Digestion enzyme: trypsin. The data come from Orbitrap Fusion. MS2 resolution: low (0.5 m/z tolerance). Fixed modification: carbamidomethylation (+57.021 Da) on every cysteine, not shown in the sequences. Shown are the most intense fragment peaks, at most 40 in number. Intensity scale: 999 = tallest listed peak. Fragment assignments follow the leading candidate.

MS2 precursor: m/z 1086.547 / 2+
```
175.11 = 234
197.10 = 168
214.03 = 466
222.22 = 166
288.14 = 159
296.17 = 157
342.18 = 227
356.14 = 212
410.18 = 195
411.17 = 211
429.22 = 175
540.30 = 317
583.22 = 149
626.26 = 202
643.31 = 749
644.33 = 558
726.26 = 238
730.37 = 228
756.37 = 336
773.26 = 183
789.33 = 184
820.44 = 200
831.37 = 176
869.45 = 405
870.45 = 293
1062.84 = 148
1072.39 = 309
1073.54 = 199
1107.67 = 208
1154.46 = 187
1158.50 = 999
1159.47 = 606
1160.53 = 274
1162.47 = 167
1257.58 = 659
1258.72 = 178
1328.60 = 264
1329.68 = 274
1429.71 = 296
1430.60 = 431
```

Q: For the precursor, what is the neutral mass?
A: The neutral mass is 2171.079 Da, from (m/z − 1.00728) × 2.

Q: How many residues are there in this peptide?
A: 19 residues in total.

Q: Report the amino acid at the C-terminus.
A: Arginine (R).

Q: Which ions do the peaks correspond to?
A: y1 at 175.11, a2 at 214.03, y2 at 288.14, b3-17 at 296.17, b4-18 at 410.18, b4-17 at 411.17, y5-17 at 626.26, y5 at 643.31, b6-17 at 726.26, y6 at 756.37, y7 at 869.45, y10 at 1158.50, y10 isotope at 1159.47, y11 at 1257.58, y11 isotope at 1258.72, y12 at 1328.60, y12 isotope at 1329.68, y13 at 1429.71

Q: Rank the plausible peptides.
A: QLADEWTAVSSDLLPEEIR (prob. 99%)